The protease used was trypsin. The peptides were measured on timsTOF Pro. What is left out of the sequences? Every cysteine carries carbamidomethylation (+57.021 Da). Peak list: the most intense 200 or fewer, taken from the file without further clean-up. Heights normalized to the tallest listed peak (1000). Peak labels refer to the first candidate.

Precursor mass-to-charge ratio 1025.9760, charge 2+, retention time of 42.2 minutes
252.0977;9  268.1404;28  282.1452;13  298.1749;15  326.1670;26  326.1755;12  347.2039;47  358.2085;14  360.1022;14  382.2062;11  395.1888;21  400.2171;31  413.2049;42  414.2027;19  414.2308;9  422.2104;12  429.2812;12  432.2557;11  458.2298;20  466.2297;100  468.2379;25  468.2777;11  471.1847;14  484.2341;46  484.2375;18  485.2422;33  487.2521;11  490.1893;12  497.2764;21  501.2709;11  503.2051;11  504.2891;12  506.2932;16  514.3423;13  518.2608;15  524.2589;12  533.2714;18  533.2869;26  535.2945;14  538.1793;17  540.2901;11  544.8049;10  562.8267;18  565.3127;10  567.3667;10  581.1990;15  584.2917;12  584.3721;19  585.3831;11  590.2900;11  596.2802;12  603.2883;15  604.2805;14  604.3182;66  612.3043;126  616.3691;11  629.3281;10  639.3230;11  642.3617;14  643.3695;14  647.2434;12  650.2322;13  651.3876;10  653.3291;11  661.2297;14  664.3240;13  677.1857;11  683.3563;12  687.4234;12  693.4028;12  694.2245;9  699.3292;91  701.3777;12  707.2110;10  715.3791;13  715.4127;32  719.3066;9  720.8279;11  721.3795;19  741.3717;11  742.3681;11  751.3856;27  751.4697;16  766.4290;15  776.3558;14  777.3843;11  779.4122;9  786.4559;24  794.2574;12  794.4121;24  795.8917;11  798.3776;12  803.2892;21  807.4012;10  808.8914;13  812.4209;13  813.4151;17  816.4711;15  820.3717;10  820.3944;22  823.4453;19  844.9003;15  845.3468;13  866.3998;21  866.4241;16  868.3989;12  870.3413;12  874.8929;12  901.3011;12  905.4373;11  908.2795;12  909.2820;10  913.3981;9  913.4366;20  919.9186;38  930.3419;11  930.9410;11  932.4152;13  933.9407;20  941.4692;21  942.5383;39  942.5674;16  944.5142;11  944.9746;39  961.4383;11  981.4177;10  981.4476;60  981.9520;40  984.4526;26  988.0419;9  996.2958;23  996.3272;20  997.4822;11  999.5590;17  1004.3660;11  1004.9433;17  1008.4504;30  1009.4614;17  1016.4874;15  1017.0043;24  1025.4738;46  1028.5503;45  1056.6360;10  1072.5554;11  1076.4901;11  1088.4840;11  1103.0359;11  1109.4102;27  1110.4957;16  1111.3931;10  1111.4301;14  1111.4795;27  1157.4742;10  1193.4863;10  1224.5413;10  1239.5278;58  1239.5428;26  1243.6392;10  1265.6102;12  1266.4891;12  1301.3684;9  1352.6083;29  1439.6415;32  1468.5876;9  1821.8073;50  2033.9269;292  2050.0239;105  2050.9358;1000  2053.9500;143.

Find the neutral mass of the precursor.
The value is 2049.937 Da, the product of (m/z − 1.00728) and 2.

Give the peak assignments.
347.2039 is y3+, 533.2869 is y4+, 604.3182 is y5+, 751.3856 is y6+, 866.4241 is y7+, 981.4476 is y8+, 1110.4957 is y9+, 1239.5278 is y10+, 1352.6083 is y11+, 1439.6415 is y12+, 919.9186 is y16++, 326.1670 is b3+, 413.2049 is b4+, 484.2375 is b5+, 612.3043 is b6+, 699.3292 is b7+, 812.4209 is b8+, 941.4692 is b9+, 1821.8073 is y16-NH3+, 395.1888 is b4-H2O+, 466.2297 is b5-H2O+, 794.4121 is b8-H2O+, 298.1749 is a3+, 2050.9358 is p+, 360.1022 is internal-EDD, 400.2171 is internal-LSAQ

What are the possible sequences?
DPLSAQSLEEDDFAWATR
Confidence: 0.99
Probable second peptide in the scan: KLSLAAMAGVLSDDDEDETA, 2+, precursor 1025.98. Ions: 715.4127 is b7+, 786.4559 is b8+, 942.5383 is b10+, 996.3272 is y9+, 1109.4102 is y10+